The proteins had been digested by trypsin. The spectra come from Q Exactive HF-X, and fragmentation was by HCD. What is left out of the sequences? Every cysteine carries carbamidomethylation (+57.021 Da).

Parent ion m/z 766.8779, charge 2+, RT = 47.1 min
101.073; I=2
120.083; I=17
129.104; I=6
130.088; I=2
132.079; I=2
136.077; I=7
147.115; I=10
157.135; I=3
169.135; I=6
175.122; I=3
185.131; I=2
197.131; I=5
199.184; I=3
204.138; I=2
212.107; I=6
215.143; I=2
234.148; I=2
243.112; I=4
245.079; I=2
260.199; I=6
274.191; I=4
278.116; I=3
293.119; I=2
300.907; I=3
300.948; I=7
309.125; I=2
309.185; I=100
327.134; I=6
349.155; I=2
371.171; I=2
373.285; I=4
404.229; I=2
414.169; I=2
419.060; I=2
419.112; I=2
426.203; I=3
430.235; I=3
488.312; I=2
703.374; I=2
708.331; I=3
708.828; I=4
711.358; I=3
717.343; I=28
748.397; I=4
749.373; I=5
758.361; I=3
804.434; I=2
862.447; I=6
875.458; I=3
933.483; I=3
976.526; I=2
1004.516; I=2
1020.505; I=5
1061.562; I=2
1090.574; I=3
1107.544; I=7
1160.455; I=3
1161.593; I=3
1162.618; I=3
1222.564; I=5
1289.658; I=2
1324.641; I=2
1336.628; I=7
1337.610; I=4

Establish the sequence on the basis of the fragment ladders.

Precursor m/z = 766.8779, charge = 2+, neutral mass = 1531.741 Da.

y-ion ladder, read starting at the C-terminus, from H2O plus a proton (19.018):
y1 147.115: +128.097 = K
y2 260.199: +113.084 = L/I
y3 373.285: +113.086 = L/I
y4 488.312: +115.027 = D
y6 748.397: +260.085 = a gap that could be E + M
y7 862.447: +114.050 = N
y8 933.483: +71.036 = A
y9 1020.505: +87.022 = S
y10 1107.544: +87.039 = S
y11 1222.564: +115.020 = D
Going from the last y ion to the whole peptide (MH+): 310.18 = a gap (residues unknown)

Start at 1.007 (a proton) and follow the b series from the N-terminus:
b2 197.131: +196.124 = a gap that could be P + V
b4 426.203: +229.072 = a gap that could be D + N
b? 1160.455: +734.252 = a gap (residues unknown)
Delta mass, final b ion to full peptide (MH+ minus water): 354.28 = a gap (residues unknown)

b 197.131 plus y 1222.564 differs from the neutral mass plus two protons by 114.06 = N

Combined: [gap 196.124]NDSSAN[gap 260.085]DLLK. These steps give only the mass of each gap. L is written for L/I.

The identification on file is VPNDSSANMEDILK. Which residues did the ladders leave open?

196.124 = VP (calculated 196.121)
260.085 = ME (calculated 260.083)
Calculated mass 1531.719 Da; observed 1531.741 Da.

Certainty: secure, 99%
Peak assignments: 129.104: y1-H2O, 130.088: y1-NH3, 147.115: y1, 169.135: a2, 197.131: b2, 260.199: y2, 327.134: internal-PND, 373.285: y3, 414.169: internal-PNDS, 426.203: b4, 488.312: y4, 708.331: y13-H2O²⁺, 708.828: y13-NH3²⁺, 717.343: y13²⁺, 748.397: y6, 758.361: parent-NH3²⁺, 862.447: y7, 933.483: y8, 1020.505: y9, 1107.544: y10, 1160.455: b11, 1222.564: y11, 1336.628: y12
Probable co-eluting peptide: NQQADILMVDTAGR [z=2] - 175.122: y1, 243.112: b2, 371.171: b3, 404.229: y4, 749.373: y7, 1090.574: y10, 1289.658: y12